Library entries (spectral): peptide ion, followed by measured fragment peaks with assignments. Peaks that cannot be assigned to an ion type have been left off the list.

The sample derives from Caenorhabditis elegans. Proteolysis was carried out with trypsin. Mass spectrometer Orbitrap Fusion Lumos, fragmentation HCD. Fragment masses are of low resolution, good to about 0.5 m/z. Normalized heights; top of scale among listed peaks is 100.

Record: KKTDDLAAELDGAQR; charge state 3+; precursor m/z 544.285
257.2 [7%] <b2>,
303.2 [9%] <y2>,
330.2 [20%] <a3 or y6²⁺>,
374.2 [15%] <y3>,
386.9 [21%] <b7²⁺>,
422.3 [24%] <b8²⁺>,
430.2 [7%] <y8²⁺>,
431.3 [81%] <y4>,
432.4 [17%] <y4 13C>,
486.9 [24%] <b9²⁺>,
538.6 [12%] <precursor-H2O³⁺>,
588.3 [14%] <b5>,
601.0 [40%] <b11²⁺>,
659.4 [100%] <y6>,
660.4 [24%] <y6 13C>,
701.4 [28%] <b6>,
752.0 [7%] <y14²⁺>,
770.4 [12%] <y7-H2O>,
772.4 [30%] <b7>,
773.4 [13%] <b7 13C>,
788.4 [46%] <y7>,
789.4 [15%] <y7 13C>,
843.5 [25%] <b8>,
844.6 [10%] <b8 13C>,
859.4 [40%] <y8>,
860.5 [8%] <y8 13C>,
930.4 [8%] <y9>,
972.5 [39%] <b9>,
973.5 [11%] <b9 13C>
Confidence: almost certain

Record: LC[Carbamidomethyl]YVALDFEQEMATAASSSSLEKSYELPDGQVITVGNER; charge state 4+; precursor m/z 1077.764
274.2 [24%] <b2>,
287.2 [9%] <y2-NH3>,
437.2 [21%] <b3>,
438.3 [5%] <b3 13C>,
475.3 [43%] <y4>,
476.4 [9%] <y4 13C>,
508.4 [13%] <y9²⁺ or a4>,
536.4 [16%] <b4>,
574.4 [19%] <y5>,
575.4 [6%] <y5 13C>,
579.4 [6%] <a5>,
607.4 [16%] <b5>,
608.4 [6%] <b5 13C>,
643.3 [78%] <y12²⁺>,
675.4 [51%] <y6>,
676.4 [21%] <y6 13C>,
692.5 [5%] <a6>,
720.5 [24%] <b6>,
721.6 [9%] <b6 13C>,
750.6 [9%] <b12²⁺>,
788.5 [69%] <y7>,
789.5 [28%] <y7 13C>,
835.4 [10%] <b7>,
887.6 [23%] <y8>,
888.6 [10%] <y8 13C>,
982.5 [5%] <b8>,
1015.6 [5%] <y9>,
1072.6 [13%] <y10>,
1073.7 [9%] <y10 13C>,
1111.5 [5%] <b9>,
1118.1 [11%] <y20²⁺>,
1187.6 [6%] <y11>,
1188.7 [6%] <y11 13C>,
1204.8 [9%] <y22²⁺>,
1211.6 [4%] <a10>,
1248.3 [15%] <y23²⁺>,
1284.6 [100%] <y12>,
1368.6 [7%] <b11>,
1369.4 [7%] <b11 13C>,
1370.1 [12%] <y26²⁺>
Confidence: almost certain